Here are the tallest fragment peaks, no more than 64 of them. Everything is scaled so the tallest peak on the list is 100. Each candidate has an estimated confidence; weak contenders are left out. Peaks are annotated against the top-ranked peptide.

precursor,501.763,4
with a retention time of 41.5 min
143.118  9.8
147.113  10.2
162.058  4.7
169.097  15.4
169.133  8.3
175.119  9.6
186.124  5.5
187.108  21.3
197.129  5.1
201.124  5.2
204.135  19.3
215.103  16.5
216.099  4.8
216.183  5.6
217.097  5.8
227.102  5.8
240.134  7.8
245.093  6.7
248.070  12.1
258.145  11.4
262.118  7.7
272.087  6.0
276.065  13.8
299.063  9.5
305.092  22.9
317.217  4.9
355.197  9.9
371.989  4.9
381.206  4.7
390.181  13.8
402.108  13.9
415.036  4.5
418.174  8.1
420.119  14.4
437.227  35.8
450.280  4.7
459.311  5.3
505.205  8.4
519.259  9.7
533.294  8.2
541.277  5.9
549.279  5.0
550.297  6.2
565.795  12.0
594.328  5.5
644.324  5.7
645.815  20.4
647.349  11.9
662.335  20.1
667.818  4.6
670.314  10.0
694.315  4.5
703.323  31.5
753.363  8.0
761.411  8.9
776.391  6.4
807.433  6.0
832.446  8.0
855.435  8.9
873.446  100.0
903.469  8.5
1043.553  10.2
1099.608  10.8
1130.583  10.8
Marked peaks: {"147.113": "y1", "245.093": "b2-NH3", "258.145": "y2-H2O", "262.118": "b2", "381.206": "y6^2", "533.294": "y4", "550.297": "y10^2", "644.324": "y5-H2O", "662.335": "y5", "761.411": "y6", "807.433": "y15^2", "832.446": "y7", "903.469": "y8", "1099.608": "y10"}
Assignment: FNEDGTLKPVAAVEEKEK
Conf.: 99%
Calculated mass: 2003.0211 Da | Explained intensity: 17% | Backbone bonds with an ion: 9 of 17 | Stretches of unproven order: F1-N2, D4-K8, P9-V10, E15-E17
Likely co-fragmented peptide: VDC[+57.0215]SGIPEKWEGK [z=3] - y2 204.135, b2 215.103, y4 519.259, y5 647.349, y6 776.391, y7 873.446, y9 1043.553, y10 1130.583

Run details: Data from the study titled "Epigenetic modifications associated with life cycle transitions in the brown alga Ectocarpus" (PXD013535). Material from Ectocarpus siliculosus was analysed. Conditions of this sample: strain: Ec32; material: histones from isolated nuclei; extract: acid-extracted histones, SDS-PAGE gel band, protease digest. Proteolysis: trypsin. MS2 spectra: HCD, acquired on Q Exactive HF-X.